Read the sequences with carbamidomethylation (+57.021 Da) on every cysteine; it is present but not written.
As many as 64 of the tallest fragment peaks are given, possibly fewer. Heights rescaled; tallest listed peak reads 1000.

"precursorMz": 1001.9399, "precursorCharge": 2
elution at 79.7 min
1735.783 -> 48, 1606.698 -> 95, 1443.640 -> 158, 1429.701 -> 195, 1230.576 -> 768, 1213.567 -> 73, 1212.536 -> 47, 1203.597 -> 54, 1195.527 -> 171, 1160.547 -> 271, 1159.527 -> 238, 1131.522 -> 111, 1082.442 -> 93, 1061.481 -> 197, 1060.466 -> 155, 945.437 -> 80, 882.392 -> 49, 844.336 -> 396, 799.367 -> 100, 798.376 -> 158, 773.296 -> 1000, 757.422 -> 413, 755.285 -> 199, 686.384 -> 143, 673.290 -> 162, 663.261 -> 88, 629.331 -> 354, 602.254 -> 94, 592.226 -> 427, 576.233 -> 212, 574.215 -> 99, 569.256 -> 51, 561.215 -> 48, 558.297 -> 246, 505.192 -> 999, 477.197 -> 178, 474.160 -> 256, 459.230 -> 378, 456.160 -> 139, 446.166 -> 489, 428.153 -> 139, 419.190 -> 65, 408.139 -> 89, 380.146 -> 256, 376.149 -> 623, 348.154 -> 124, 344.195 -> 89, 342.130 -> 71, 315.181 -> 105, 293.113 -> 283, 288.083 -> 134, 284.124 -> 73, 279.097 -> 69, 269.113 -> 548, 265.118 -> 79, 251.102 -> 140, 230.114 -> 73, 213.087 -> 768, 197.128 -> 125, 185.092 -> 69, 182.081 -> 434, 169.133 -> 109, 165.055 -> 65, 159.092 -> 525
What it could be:
#1 GDDWKPVFDVAPDYESY (confidence 99%)
Chemical formula: C93H123N19O31 | Backbone bonds with an ion: 11 of 16 | Source protein: Uncharacterized protein (SMACR_02671, A0A8S9A356) | Position in protein: 345-361 | Measured neutral mass: 2001.865 Da | Cleavage: one end was not made by the enzyme | Residues the ladder does not order: G1-D3, P6-V7, P12-D13, Y14-E15
Assignments: {"159.092": "W immonium", "182.081": "y1", "251.102": "y2-H2O", "269.113": "y2", "284.124": "int APD", "288.083": "b3", "344.195": "int PVF", "376.149": "int PDY", "380.146": "y3-H2O", "408.139": "int DYE", "446.166": "a4", "474.160": "b4", "505.192": "int PDYE", "561.215": "y4", "592.226": "int PDYES", "602.254": "b5", "629.331": "int PVFDVA", "755.285": "y6-H2O", "773.296": "y6", "798.376": "b7", "844.336": "y7", "945.437": "b8", "1060.466": "b9", "1159.527": "b10", "1213.567": "b11-NH3", "1230.576": "b11"}

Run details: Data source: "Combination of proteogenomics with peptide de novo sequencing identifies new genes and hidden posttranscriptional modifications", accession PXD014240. Species: Sordaria macrospora. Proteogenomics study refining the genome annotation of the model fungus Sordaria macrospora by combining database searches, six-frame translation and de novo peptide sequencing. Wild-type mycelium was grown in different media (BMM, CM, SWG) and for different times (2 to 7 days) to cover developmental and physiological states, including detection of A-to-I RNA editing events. Sample details: strain: R19027 (wild type); genotype: wild type; genome: PRJNA391581; material: mycelium; time: 7 days; medium: BMM liquid medium; method: trypsin digestion, pH 8. Protein digestion was performed with trypsin.